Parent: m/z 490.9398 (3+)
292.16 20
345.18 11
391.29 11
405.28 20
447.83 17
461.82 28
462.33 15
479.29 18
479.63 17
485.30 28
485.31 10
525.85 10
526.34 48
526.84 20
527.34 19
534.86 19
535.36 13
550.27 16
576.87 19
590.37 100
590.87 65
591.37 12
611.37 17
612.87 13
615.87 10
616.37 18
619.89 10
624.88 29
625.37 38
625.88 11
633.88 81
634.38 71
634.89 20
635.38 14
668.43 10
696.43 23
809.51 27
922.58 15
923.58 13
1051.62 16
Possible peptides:
#1 GPKGRTVIIEQSW, probability 0.99
Formula: C66H107N19O19
Matched intensity: 45%
Cleavages seen: 6 of 12
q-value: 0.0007
From protein: 60 kDa heat shock protein, mitochondrial (HSPD1, P10809)
Protein's organism: Homo sapiens
Neutral mass: 1469.798 Da
What each peak is: 590.37 b11++, 633.88 b12++, 526.34 b10++, 624.88 b12-H2O++, 461.82 b9++, 485.30 precursor-H2O+++, 809.51 b8, 696.43 b7, 405.28 b8++, 292.16 y2, 1051.62 b10, 922.58 b9

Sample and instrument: The sample under study is from Homo sapiens. The sample: material: neural retina; clinical group: healthy (no visual impairment). Digestion was done with chymotrypsin. Spectra were acquired on timsTOF Pro 2. Low-resolution MS/MS; allow 0.5 m/z on fragment masses.